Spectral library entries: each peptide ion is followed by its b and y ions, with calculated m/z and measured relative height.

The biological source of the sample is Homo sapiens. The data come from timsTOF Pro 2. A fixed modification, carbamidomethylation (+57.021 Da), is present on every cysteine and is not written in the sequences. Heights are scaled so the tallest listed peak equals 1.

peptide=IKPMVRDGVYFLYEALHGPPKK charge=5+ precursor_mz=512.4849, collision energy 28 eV
372.261=0.59 y3 | 488.782=0.23 y9²⁺ | 498.787=0.89 b9²⁺ |
526.335=0.79 y5 | 570.314=1.00 y10²⁺ | 580.318=0.43 b10²⁺ |
626.856=0.67 y11²⁺ | 653.852=0.39 b11²⁺ | 663.394=0.51 y6 |
776.478=0.62 y7 | 847.515=0.65 y8 | 976.557=0.64 y9 |
996.566=0.46 b9 | 1139.621=0.56 y10

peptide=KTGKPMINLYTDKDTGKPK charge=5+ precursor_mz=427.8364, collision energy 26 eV
230.150=0.35 b2 | 244.166=0.82 y2 | 372.261=0.54 y3 |
387.229=0.36 y7²⁺ | 492.289=0.55 b9²⁺ | 495.267=1.00 y9²⁺ |
530.330=0.26 y5 | 643.360=0.32 b6 | 645.357=0.36 y6 |
690.362=0.43 y12²⁺ | 773.452=0.27 y7 | 870.487=0.36 b8 |
888.479=0.28 y8 | 989.526=0.35 y9 | 1265.674=0.45 y11

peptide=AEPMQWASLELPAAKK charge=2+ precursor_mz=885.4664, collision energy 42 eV
275.208=1.00 y2 | 298.140=0.60 b3 | 514.335=0.68 y5 |
557.239=0.59 b5 | 756.461=0.58 y7 | 814.355=0.35 b7 |
869.545=0.17 y8 | 956.578=0.44 y9 | 1014.471=0.32 b9 |
1027.615=0.40 y10 | 1213.694=0.07 y11 | 1256.598=0.21 b11 |
1341.753=0.29 y12 | 1569.846=0.06 y14 | 1623.820=0.43 b15

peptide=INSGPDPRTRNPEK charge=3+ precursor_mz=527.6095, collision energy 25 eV
315.166=0.75 b3 | 499.281=0.87 y8²⁺ | 633.831=0.69 y11²⁺ |
677.347=0.81 y12²⁺ | 734.369=1.00 y13²⁺

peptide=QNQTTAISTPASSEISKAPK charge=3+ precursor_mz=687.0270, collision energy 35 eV
243.109=0.42 b2 | 315.203=0.29 y3 | 371.167=0.56 b3 |
472.215=0.48 b4 | 473.764=0.59 y9²⁺ | 509.282=0.56 y10²⁺ |
530.330=0.35 y5 | 557.809=0.90 y11²⁺ | 573.263=0.27 b5 |
608.333=0.69 y12²⁺ | 643.414=0.17 y6 | 644.300=0.71 b6 |
651.849=0.49 y13²⁺ | 708.391=0.59 y14²⁺ | 743.909=0.47 y15²⁺ |
757.384=0.34 b7 | 772.456=0.26 y7 | 794.433=0.77 y16²⁺ |
844.957=1.00 y17²⁺ | 859.488=0.16 y8 | 908.986=0.93 y18²⁺ |
945.464=0.40 b9 | 946.520=0.23 y9 | 966.008=0.55 y19²⁺ |
1017.557=0.30 y10 | 1113.553=0.18 b11 | 1114.610=0.40 y11 |
1215.658=0.29 y12 | 1302.690=0.09 y13

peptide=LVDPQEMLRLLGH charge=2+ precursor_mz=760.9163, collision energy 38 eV
213.098=0.65 y2 | 326.182=0.54 y3 | 328.187=0.52 b3 |
439.266=0.58 y4 | 553.298=0.60 b5 | 595.367=0.81 y5 |
708.452=1.00 y6 | 813.381=0.14 b7 | 839.492=0.61 y7 |
968.535=0.30 y8 | 1082.566=0.93 b9 | 1096.593=0.25 y9 |
1193.646=0.48 y10 | 1195.650=0.32 b10 | 1308.673=0.35 y11 |
1308.734=0.33 b11 | 1365.756=0.14 b12

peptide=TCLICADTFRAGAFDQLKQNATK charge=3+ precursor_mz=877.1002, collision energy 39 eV
375.170=0.66 b3 | 488.254=0.88 b4 | 596.820=0.77 y10²⁺ |
648.284=0.76 b5 | 696.367=0.17 y13²⁺ | 719.321=0.39 b6 |
719.334=0.42 b13²⁺ | 802.478=0.41 y7 | 847.952=0.98 y15²⁺ |
898.476=0.64 y16²⁺ | 935.396=0.52 b8 | 955.990=0.49 y17²⁺ |
991.508=0.84 y18²⁺ | 1045.564=0.27 y9 | 1071.523=0.95 y19²⁺ |
1128.066=1.00 y20²⁺ | 1184.608=0.92 y21²⁺

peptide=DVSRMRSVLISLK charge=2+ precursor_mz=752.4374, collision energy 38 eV
347.229=1.00 y3 | 573.397=0.81 y5 | 672.465=0.42 y6 |
759.497=0.67 y7 | 832.409=0.80 b7 | 1044.562=0.76 b9 |
1244.678=0.44 b11

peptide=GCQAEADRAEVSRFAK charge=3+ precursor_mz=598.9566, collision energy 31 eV
346.118=0.11 b3 | 417.155=0.31 b4 | 532.304=0.12 y9²⁺ |
546.198=0.21 b5 | 589.817=0.32 y10²⁺ | 608.352=0.13 y5 |
617.235=0.24 b6 | 625.336=0.24 y11²⁺ | 689.857=0.50 y12²⁺ |
707.420=0.16 y6 | 725.376=1.00 y13²⁺ | 789.405=0.32 y14²⁺ |
824.878=0.19 b15²⁺ | 836.462=0.04 y7 | 907.500=0.24 y8 |
1088.443=0.15 b10 | 1249.665=0.10 y11

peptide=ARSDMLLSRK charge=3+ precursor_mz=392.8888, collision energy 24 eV
308.711=0.58 y5²⁺ | 390.246=0.28 y3 | 430.204=1.00 b4 |
503.330=0.86 y4 | 561.245=0.70 b5 | 616.414=0.34 y5 |
674.329=0.70 b6